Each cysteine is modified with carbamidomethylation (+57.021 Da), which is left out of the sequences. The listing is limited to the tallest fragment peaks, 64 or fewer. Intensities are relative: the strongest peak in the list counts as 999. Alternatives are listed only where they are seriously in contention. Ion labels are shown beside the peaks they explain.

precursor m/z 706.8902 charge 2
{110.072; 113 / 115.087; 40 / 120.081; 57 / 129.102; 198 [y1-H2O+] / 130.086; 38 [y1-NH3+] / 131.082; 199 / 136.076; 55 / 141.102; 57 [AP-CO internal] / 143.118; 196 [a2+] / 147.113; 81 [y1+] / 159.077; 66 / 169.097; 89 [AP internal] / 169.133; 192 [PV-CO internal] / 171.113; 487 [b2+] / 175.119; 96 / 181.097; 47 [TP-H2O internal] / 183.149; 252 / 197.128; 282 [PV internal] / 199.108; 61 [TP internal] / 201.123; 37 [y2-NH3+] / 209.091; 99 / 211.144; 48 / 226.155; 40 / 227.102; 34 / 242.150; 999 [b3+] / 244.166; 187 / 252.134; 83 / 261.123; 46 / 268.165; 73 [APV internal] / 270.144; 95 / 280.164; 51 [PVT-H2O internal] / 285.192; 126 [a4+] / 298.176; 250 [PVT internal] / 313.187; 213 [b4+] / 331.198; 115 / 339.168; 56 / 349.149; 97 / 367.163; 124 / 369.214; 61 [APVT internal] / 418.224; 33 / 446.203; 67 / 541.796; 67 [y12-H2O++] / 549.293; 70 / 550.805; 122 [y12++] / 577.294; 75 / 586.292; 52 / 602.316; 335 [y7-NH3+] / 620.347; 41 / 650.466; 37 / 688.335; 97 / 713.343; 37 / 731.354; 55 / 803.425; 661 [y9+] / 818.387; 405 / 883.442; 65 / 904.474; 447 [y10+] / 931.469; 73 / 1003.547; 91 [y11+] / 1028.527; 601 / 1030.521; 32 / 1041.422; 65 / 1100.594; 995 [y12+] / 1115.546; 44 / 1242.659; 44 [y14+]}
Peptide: AVAAPVTPSSSGAVAK
Conf.: fairly high, 90%
Formula: C61H105N17O21; Monoisotopic mass: 1411.7671 Da; Intensity explained: 63%; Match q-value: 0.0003; Taxon: Brachypodium distachyon; Neutral mass: 1411.766 Da

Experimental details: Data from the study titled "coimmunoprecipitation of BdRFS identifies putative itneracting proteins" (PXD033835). Sample origin: Brachypodium distachyon. Recorded for this sample: material: leaf; health: healthy; extract: co-immunoprecipitation eluate, in-gel trypsin digest. Proteolytic enzyme: trypsin. Acquisition instrument: Q Exactive HF. Multiply charged fragments may be listed at their singly charged m/z, since the data were charge-deconvoluted.